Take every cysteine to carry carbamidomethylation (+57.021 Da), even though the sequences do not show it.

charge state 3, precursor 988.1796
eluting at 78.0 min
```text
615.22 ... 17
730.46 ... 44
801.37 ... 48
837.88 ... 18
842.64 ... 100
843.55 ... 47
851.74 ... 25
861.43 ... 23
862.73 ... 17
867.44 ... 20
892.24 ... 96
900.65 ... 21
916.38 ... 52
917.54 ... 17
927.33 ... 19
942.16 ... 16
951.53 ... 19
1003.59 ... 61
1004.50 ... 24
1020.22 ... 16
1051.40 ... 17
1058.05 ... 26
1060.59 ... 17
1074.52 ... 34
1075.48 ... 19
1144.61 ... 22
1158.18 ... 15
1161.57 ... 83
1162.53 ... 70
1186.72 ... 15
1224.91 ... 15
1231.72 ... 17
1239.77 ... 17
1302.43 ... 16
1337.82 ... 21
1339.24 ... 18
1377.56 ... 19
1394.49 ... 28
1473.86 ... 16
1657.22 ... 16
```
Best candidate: LWAYLTIQQ(+0.98)LLEQTVSASDADQQALR, tentative; else LWAYLTIQ(+0.98)QLLEQTVSASDADQQALR, tentative; else LWAYLTIQQLLEQTVSASDADQQALR with an M+1 precursor, speculative
Protein match: Inter-alpha-trypsin inhibitor heavy chain H4 (ITIH4, Q14624); Location: 547-572; Protein's organism: Homo sapiens; Observed mass: 2961.517 Da
Explained peaks, taking the likeliest candidate: 615.22: y5 | 730.46: y6 | 801.37: y7 | 861.43: b7 | 916.38: y8 | 917.54: y8 iso1 | 1003.59: y9 | 1004.50: y9 iso1 | 1051.40: y19++ | 1074.52: y10 | 1075.48: y10 iso1 | 1144.61: y11-NH3 | 1161.57: y11 | 1162.53: y11 iso1 | 1231.72: b10 | 1473.86: b12

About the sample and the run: Source organism: Homo sapiens. Digestion enzyme: trypsin. The instrument in this experiment was LTQ Orbitrap Velos; ions were fragmented by CID. Fragment tolerance: 0.5 m/z.